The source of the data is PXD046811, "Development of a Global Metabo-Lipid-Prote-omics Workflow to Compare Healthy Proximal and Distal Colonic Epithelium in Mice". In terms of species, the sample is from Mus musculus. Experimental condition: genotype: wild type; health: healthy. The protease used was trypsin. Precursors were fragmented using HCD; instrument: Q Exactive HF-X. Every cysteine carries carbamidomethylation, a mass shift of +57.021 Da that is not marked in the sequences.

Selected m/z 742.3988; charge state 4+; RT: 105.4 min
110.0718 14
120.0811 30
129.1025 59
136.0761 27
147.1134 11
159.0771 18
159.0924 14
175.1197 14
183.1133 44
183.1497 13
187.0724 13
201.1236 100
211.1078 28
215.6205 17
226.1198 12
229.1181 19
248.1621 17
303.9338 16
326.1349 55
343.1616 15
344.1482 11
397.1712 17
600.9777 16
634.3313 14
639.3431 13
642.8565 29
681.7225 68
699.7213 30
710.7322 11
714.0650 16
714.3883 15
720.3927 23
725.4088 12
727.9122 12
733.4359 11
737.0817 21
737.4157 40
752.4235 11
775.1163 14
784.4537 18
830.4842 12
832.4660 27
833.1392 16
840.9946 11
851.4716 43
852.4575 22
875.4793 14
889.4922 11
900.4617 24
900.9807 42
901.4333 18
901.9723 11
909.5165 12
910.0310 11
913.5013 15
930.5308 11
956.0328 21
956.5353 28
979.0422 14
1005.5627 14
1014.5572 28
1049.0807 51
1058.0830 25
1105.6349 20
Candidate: EVDAGGDLISVSHLNDSDKLQLLSLVTK (confidence 0.90)
Calculated mass: 2965.5608 Da
Share of listed intensity explained: 45%
Bonds covered: 11 of 27
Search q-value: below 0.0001
Protein match: Gasdermin-E (Gsdme, Q9Z2D3)
Precursor neutral mass: 2965.566 Da
Order not fixed by the main ion series: E1-V2, G6-D7, S12-V26
What each peak is: 147.1134 [y1 +K], 248.1621 [y2 +T], 956.0328 [y17^2], 1005.5627 [y18^2 +V], 1049.0807 [y19^2 +S], 699.7213 [y19^3], 1105.6349 [y20^2 +I], 737.4157 [y20^3], 775.1163 [y21^3 +L], 832.4660 [y23^3 +GD], 851.4716 [y24^3 +G], 913.5013 [y26^3 +DA], 229.1181 [b2 +EV], 344.1482 [b3 +D], 129.1025 [y1-H2O], 211.1078 [b2-H2O], 326.1349 [b3-H2O], 397.1712 [b4-H2O], 201.1236 [a2], 343.1616 [internal-LND], 110.0718 [imm. H], 956.5353 [y17^2 13C]